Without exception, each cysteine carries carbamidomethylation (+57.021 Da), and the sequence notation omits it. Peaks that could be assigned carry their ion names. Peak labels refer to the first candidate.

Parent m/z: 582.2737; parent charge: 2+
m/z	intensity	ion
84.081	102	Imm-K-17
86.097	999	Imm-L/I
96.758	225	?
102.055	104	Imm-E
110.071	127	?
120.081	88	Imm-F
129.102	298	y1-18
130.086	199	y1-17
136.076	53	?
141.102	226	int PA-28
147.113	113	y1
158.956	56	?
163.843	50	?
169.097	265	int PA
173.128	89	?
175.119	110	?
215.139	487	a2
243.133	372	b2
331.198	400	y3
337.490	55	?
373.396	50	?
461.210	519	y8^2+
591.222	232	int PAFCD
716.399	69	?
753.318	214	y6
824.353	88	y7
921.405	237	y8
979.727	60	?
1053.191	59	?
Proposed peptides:
- IEPAFCDPSK: 0.99
Error: -0.0 ppm | Matched intensity: 83% | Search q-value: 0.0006 | Protein match: Calponin-homology (CH) domain-containing protein (TRIADDRAFT_62084, B3SCS9) | Measured neutral mass: 1162.533 Da

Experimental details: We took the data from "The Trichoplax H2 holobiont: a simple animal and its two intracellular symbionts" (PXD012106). Sample: Trichoplax sp. H2. Sample conditions: material: whole animals. The digesting enzyme was trypsin. How were the spectra acquired? On Q Exactive, using HCD.